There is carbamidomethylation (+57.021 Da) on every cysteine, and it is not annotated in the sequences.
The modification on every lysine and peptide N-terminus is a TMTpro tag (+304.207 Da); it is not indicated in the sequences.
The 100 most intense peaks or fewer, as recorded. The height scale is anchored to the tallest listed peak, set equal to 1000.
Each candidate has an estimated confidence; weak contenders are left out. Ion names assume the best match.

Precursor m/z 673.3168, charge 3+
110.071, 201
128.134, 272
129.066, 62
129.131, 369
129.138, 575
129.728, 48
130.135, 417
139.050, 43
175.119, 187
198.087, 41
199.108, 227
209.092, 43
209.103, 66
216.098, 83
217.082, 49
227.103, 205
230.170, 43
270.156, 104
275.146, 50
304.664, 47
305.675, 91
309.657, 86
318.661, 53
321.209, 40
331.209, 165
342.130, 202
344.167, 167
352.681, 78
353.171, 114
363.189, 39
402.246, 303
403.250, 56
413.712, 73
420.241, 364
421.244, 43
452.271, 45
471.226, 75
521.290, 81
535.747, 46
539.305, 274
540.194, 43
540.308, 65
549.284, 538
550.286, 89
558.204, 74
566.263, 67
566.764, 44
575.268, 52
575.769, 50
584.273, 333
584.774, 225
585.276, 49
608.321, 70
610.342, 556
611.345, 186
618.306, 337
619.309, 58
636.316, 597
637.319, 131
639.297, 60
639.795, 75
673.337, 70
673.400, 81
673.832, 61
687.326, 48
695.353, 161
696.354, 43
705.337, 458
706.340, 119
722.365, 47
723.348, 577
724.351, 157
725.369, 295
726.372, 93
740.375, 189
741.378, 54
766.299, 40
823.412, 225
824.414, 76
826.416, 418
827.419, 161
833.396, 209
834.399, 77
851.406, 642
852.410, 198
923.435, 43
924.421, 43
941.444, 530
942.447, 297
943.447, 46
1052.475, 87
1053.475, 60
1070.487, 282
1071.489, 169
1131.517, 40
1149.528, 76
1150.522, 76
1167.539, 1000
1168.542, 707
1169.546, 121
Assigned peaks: imm(H) 110.071, reporter ion 128.134, int. AG 129.066, reporter ion 129.131, reporter ion 129.138, reporter ion 130.135, y(1) 175.119, int. SQ-H2O 198.087, int. PE-CO 199.108, int. PE-H2O 209.092, int. AH 209.103, int. SQ 216.098, int. ES 217.082, int. PE 227.103, y(5)++ 270.156, y(6)++ 305.675, y(3) 331.209, int. PED 342.130, y(7)++ 363.189, y(4) 402.246, y(4) iso1 403.250, y(8)++ 413.712, b(1) 420.241, b(1) iso1 421.244, y(9)++ 471.226, a(2) 521.290, y(10)++ 535.747, y(5) 539.305, y(5) iso1 540.308, b(2) 549.284, b(2) iso1 550.286, int. PEDTD 558.204, y(11)-H2O++ 575.268, y(11)-H2O++ iso1 575.769, y(11)++ 584.273, y(11)++ iso1 584.774, y(11)++ iso2 585.276, a(3) 608.321, y(6) 610.342, y(6) iso1 611.345, b(3)-H2O 618.306, b(3)-H2O iso1 619.309, b(3) 636.316, b(3) iso1 637.319, y(12)-H2O++ 639.297, y(12)-NH3++ 639.795, a(4) 695.353, a(4) iso1 696.354, b(4)-H2O 705.337, b(4)-H2O iso1 706.340, b(4) 723.348, b(4) iso1 724.351, y(7) 725.369, y(7) iso1 726.372, a(5) 823.412, a(5) iso1 824.414, y(8) 826.416, y(8) iso1 827.419, b(5)-H2O 833.396, b(5)-H2O iso1 834.399, b(5) 851.406, b(5) iso1 852.410, y(9)-H2O 923.435, y(9)-NH3 924.421, y(9) 941.444, y(9) iso1 942.447, y(9) iso2 943.447, y(10)-H2O 1052.475, y(10)-H2O iso1 1053.475, y(10) 1070.487, y(10) iso1 1071.489, y(11)-H2O 1149.528, y(11)-NH3 1150.522, y(11) 1167.539, y(11) iso1 1168.542, y(11) iso2 1169.546
Candidates, best first:
1) DESSQPEDTDAHAGVR | very high
Calculated monoisotopic mass: 2016.9309 Da
Backbone bonds with an ion: 14 of 15
Protein match: Glutamate rich 3 (Erich3, F6QRE9)
Taxon: Mus musculus
Measured neutral mass: 2016.929 Da

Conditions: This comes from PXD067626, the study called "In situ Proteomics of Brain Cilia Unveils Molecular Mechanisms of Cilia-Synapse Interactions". Sample origin: Mus musculus. Experimental condition: extract: streptavidin-enriched biotinylated proteins; fraction: fraction 1. The protein sample was treated with trypsin for digestion. The method of fragmentation was HCD.